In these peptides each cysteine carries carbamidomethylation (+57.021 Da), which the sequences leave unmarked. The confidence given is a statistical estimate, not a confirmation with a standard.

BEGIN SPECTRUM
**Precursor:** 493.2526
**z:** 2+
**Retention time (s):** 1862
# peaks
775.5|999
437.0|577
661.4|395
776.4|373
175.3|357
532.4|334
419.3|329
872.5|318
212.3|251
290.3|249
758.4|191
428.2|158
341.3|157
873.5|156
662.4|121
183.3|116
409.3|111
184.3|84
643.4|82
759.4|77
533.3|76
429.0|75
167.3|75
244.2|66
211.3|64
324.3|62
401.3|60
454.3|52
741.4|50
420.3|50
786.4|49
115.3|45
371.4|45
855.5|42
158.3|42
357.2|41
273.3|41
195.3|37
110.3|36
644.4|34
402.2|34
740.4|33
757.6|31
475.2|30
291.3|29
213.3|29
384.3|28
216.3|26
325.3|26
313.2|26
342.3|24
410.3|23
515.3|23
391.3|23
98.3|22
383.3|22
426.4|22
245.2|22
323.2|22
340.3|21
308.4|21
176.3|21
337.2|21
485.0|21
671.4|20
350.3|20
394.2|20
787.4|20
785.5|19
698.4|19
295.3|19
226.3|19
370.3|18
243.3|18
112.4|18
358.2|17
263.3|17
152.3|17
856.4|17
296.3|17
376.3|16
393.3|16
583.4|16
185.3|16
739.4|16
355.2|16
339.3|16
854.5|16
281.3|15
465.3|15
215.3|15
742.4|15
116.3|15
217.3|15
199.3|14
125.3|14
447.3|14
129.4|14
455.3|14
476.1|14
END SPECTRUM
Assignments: 175.3 is y1, 290.3 is y2, 419.3 is y3, 532.4 is y4, 661.4 is y5, 775.5 is y6, 872.5 is y7, 437.0 is y7^2+, 211.3 is b2, 325.3 is b3, 454.3 is b4, 158.3 is y1-NH3, 273.3 is y2-NH3, 401.3 is y3-H2O, 515.3 is y4-NH3, 643.4 is y5-H2O, 758.4 is y6-NH3, 855.5 is y7-NH3, 308.4 is b3-NH3, 183.3 is a2, 426.4 is a4, 420.3 is y3 isotope, 455.3 is b4 isotope, 533.3 is y4 isotope, 662.4 is y5 isotope, 759.4 is y6-NH3 isotope, 776.4 is y6 isotope, 856.4 is y7-NH3 isotope, 873.5 is y7 isotope
Candidate: LPNELEDR (confidence 0.99)
Modified residues: none; Elemental formula: C41H68N12O16; Intensity explained: 68%; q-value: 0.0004; From protein: Reiske iron-sulfur protein, mitochondrial (Tb09.211.4700, Q38D40); Protein positions: 122-129; Observed mass: 984.491 Da

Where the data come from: In terms of species, the sample is from Trypanosoma brucei. Biotin labelling (100 µM, 20 min), mitochondrial isolation, streptavidin bead pulldown, SDS-aided on-bead precipitation and trypsin digestion; nano-LC on a 65 cm CSH C18 column, Orbitrap Fusion Lumos, DDA with HCD and ion trap MS2. Sample conditions: strain: procyclic form 29-13; material: mitochondrial extract; extract: streptavidin pulldown of biotinylated proteins; genotype: RESC8-TurboID, RESC14 RNAi. Cleavage enzyme: trypsin. For these measurements the instrument was Orbitrap Fusion Lumos and fragmentation was done by HCD. The fragment scans are low resolution (about ±0.5 m/z).